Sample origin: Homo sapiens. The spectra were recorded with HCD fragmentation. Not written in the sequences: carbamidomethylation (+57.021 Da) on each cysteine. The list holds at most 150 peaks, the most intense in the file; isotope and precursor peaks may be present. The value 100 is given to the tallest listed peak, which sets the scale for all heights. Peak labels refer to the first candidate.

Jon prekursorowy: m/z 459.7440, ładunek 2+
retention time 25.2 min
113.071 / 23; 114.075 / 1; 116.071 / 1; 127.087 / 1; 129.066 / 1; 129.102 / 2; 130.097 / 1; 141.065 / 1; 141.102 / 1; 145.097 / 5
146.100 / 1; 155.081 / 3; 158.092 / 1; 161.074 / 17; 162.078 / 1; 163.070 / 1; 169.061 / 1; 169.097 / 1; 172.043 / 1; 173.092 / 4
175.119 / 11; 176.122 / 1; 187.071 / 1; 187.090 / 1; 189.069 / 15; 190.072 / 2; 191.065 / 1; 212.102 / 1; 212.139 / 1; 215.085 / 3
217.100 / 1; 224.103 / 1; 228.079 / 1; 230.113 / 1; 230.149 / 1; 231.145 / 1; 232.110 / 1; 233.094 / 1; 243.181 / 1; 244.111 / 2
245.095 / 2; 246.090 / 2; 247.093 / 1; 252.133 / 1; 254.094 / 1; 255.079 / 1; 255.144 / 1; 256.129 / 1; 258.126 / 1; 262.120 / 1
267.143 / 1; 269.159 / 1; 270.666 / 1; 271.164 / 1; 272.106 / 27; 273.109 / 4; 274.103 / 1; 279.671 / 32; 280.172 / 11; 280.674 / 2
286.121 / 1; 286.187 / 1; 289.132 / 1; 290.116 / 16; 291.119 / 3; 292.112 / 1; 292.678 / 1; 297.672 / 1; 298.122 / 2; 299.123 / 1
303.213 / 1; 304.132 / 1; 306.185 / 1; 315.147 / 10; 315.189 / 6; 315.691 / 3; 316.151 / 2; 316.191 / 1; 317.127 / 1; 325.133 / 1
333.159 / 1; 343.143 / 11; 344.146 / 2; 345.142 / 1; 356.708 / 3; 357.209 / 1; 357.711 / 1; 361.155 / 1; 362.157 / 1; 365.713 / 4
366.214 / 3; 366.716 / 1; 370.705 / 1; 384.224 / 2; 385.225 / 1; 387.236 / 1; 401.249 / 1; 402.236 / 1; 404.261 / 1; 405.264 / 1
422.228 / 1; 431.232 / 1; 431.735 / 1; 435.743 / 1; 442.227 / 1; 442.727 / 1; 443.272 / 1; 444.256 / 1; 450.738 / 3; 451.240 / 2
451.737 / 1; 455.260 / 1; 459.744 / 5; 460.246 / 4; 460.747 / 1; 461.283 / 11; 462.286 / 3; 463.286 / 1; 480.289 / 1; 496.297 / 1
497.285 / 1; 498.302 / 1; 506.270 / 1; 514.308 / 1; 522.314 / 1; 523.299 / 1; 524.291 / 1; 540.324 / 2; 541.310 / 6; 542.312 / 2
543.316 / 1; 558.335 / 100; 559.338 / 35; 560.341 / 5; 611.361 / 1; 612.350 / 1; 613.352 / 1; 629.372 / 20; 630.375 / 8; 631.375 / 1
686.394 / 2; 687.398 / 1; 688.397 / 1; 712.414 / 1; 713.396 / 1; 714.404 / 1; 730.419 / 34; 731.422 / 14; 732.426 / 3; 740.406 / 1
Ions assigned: 175.119 (y1 +R), 303.213 (y2 +K), 404.261 (y3 +T), 231.145 (y4++ +G), 558.335 (y5 +P), 279.671 (y5++), 629.372 (y6 +A), 315.189 (y6++), 730.419 (y7 +T), 365.713 (y7++), 431.232 (y8++ +M), 189.069 (b2 +GM), 290.116 (b3 +T), 361.155 (b4 +A), 158.092 (y1-NH3), 286.187 (y2-NH3), 387.236 (y3-NH3), 443.272 (y4-H2O), 444.256 (y4-NH3), 540.324 (y5-H2O), 541.310 (y5-NH3), 270.666 (y5-H2O++), 611.361 (y6-H2O), 612.350 (y6-NH3), 306.185 (y6-H2O++), 712.414 (y7-H2O), 713.396 (y7-NH3), 356.708 (y7-H2O++), 422.228 (y8-H2O++), 272.106 (b3-H2O), 343.143 (b4-H2O), 161.074 (a2), 262.120 (a3), 333.159 (a4), 450.738 (precursor-H2O++), 459.744 (precursor++), 127.087 (internal PG-CO), 141.102 (internal AP-CO), 145.097 (internal TA-CO), 155.081 (internal PG), 169.097 (internal AP), 173.092 (internal TA), 212.139 (internal TK-H2O), 215.085 (internal MT-H2O), 230.149 (internal TK), 233.094 (internal MT), 256.129 (internal PGT), 286.121 (internal MTA-H2O), 304.132 (internal MTA), 384.224 (internal PGTK), 146.100 (internal TA-CO 13C), 162.078 (a2 13C), 176.122 (y1 13C), 190.072 (b2 13C), 273.109 (b3-H2O 13C), 280.172 (y5++ 13C), 280.674 (y5++ 13C2), 291.119 (b3 13C), 315.691 (y6++ 13C), 316.191 (y6++ 13C2), 344.146 (b4-H2O 13C), 357.209 (y7-H2O++ 13C), 357.711 (y7-H2O++ 13C2), 362.157 (b4 13C), 366.214 (y7++ 13C), 366.716 (y7++ 13C2), 385.225 (internal PGTK 13C), 405.264 (y3 13C), 431.735 (y8++ 13C), 451.240 (precursor-H2O++ 13C), 460.246 (precursor++ 13C), 460.747 (precursor++ 13C2), 542.312 (y5-NH3 13C), 543.316 (y5-NH3 13C2), 559.338 (y5 13C), 560.341 (y5 13C2), 613.352 (y6-NH3 13C), 630.375 (y6 13C), 631.375 (y6 13C2), 714.404 (y7-NH3 13C), 731.422 (y7 13C), 732.426 (y7 13C2)
Plausible peptides:
- GMTAPGTKR	0.99
PTMs: none | Formula: C37H67N13O12S | Calculated mass: 917.4753 Da | Precursor mass error: -2.0 ppm | Matched intensity: 84% | Protein match: Calponin-1 (CNN1, P51911) | Position in protein: 218-226 | Observed mass: 917.473 Da | Order not shown by the fragments: none